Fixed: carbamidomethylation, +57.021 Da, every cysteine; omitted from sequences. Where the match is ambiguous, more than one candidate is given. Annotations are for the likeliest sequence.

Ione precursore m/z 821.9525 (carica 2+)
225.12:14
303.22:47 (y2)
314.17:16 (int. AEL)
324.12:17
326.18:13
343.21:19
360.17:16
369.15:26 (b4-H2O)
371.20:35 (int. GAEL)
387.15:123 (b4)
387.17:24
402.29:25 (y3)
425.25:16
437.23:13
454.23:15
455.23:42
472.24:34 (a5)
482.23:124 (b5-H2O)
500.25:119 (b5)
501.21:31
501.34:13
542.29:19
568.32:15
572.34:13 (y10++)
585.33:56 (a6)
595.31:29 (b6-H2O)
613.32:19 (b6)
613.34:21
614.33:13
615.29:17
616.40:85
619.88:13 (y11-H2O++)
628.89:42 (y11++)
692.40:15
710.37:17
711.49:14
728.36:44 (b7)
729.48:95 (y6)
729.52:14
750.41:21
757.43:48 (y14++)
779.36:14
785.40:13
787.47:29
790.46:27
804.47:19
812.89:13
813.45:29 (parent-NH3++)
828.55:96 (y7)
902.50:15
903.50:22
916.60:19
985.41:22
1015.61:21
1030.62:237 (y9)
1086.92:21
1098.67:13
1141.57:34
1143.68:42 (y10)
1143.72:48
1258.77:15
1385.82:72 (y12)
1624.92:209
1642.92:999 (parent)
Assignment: EGAELIDSVLDVVRK, secure
Error: -2.0 ppm
Matched intensity: 70%
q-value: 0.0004
Measured neutral mass: 1641.890 Da
Stretches of unproven order: G2-A3, L10-V12, R14-K15

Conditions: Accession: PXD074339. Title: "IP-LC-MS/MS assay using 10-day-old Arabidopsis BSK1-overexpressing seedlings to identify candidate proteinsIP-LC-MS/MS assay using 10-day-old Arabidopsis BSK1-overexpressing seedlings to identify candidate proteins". Sample origin: Arabidopsis thaliana. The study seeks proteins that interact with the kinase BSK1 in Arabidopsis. Sample details: material: seedlings; time: 10 days; extract: anti-GFP immunoprecipitation. The peptides come from proteins digested with trypsin. Fragment spectra were generated by CID and measured on timsTOF Pro.